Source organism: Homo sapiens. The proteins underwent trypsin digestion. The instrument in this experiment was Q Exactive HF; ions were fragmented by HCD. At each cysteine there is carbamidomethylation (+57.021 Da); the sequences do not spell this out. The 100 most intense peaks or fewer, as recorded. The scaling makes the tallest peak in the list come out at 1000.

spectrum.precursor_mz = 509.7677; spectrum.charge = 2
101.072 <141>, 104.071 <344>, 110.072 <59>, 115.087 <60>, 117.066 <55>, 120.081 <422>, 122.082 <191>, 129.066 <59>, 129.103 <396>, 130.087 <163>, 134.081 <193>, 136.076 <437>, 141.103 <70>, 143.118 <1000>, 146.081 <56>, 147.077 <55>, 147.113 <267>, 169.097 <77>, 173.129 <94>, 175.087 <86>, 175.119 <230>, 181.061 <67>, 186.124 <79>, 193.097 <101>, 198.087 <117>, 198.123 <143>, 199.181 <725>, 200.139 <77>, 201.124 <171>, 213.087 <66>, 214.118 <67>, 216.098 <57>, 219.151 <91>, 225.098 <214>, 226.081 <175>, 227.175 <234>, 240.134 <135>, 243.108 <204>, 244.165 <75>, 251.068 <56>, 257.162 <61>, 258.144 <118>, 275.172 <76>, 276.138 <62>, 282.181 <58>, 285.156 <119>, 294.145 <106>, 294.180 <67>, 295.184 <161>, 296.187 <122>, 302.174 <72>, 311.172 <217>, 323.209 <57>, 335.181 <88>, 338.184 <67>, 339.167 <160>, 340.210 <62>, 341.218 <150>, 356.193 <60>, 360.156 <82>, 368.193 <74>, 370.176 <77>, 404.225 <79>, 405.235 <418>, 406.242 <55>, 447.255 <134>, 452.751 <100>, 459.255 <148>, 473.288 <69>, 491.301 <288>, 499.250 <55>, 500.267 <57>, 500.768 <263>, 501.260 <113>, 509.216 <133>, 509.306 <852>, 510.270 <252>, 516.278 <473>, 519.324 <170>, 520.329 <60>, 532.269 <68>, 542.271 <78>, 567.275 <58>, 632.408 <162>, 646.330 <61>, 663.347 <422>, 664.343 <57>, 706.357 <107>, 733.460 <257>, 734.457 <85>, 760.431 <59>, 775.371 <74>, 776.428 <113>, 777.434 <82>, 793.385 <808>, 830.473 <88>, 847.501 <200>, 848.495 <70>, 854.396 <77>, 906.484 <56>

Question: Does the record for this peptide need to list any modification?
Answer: No, none to report.

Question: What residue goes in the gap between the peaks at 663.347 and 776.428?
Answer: The interval measures 113.081 and matches leucine or isoleucine (L/I), residue mass 113.084.

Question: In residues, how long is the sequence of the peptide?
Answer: It has 9 residues.

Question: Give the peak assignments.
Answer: 147.113 y1 +K, 275.172 y2 +Q, 459.255 y4 +PS, 516.278 y5 +G, 663.347 y6 +F, 776.428 y7 +I, 243.108 b2 +QN, 356.193 b3 +I, 129.103 y1-H2O, 130.087 y1-NH3, 257.162 y2-H2O, 258.144 y2-NH3, 499.250 y5-NH3, 225.098 b2-H2O, 226.081 b2-NH3, 338.184 b3-H2O, 339.167 b3-NH3, 542.271 b5-H2O, 101.072 a1, 500.768 prec-H2O^2, 501.260 prec-NH3^2, 120.081 F immonium, 777.434 y7 13C

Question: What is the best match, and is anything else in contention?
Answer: QNIFGPSQK (0.99)

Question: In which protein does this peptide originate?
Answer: E3 ubiquitin-protein ligase RNF213 (RNF213, Q63HN8), residues 3020 to 3028.

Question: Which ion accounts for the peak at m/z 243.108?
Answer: The annotation at m/z 243.108 is b2, which stands for the first 2 residues (QN), charge 1+.